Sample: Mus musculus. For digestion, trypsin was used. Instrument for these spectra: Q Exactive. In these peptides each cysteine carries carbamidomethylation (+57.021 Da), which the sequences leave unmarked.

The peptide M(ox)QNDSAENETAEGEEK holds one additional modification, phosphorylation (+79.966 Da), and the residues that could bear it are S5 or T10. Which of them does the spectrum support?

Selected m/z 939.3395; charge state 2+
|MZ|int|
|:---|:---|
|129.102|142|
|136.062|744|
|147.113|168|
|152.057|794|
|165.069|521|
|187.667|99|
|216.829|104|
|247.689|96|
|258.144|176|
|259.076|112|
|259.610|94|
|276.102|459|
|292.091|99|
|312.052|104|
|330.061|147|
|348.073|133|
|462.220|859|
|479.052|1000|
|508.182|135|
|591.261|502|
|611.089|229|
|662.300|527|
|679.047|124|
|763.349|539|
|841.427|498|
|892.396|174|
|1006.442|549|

The modification is placed on S5, which gives M(ox)QNDS(ph)AENETAEGEEK. Evidence: y7 at 763.349, y8 at 892.396 and y9 at 1006.442. Fits S5. Does not fit T10.

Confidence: 0.99
Fragment matches: y4 at 462.220, y9 at 1006.442, y7 at 763.349, y6 at 662.300, y5 at 591.261, b2 at 276.102, y2-H2O at 258.144, y8 at 892.396, y1 at 147.113, y1-H2O at 129.102, b2-NH3 at 259.076